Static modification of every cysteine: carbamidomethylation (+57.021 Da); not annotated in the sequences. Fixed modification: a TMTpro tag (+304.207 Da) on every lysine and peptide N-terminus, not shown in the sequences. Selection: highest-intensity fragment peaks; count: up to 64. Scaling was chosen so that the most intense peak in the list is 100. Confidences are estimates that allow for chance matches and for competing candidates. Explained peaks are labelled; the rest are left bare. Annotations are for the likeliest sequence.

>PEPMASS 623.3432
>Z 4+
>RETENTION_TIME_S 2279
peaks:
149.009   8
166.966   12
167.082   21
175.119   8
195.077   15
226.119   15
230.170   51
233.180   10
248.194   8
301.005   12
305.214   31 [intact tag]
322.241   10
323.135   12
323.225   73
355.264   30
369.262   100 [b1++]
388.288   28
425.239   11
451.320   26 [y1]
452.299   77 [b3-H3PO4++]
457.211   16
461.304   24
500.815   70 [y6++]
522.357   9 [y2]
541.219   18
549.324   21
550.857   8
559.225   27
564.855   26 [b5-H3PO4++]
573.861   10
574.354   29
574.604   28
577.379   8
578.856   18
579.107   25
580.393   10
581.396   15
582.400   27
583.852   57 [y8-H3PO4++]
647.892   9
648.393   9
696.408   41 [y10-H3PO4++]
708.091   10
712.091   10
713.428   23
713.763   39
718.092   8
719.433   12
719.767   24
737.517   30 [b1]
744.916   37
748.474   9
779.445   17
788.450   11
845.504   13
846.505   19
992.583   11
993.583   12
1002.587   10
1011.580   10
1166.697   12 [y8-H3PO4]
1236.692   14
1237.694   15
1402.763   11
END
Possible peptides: {"KPS(ph)PQPS(ph)PPRQAK": "almost certain, 99%"}
PTMs: phosphorylation on S3 and phosphorylation on S7
Elemental formula: C86[13C]21H181N23[15N]6O33P2
Theoretical neutral mass: 2489.3378 Da
Precursor error: +2.3 ppm
Explained intensity: 34%
Cleavages seen: 4 of 12
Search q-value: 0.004
From protein: Cyclin-K (Ccnk, O88874)
Residues: 323-335
Species: Mus musculus

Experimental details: The sample is from Mus musculus. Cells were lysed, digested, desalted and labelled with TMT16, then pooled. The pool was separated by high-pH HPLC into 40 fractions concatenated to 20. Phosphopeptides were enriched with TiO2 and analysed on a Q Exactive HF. The sample: run type: fraction series; material: leukemia cells from xenograft; health: CRLF2-rearranged Ph-like B-cell acute lymphoblastic leukemia; treatment: ruxolitinib in vivo; extract: TiO2 phosphopeptide enrichment; mixed channels: ruxolitinib 0, 3, 7, 28, 56 days in two xenograft models; fraction: 16. The proteins underwent trypsin digestion. Recorded with HCD fragmentation (instrument: Q Exactive HF).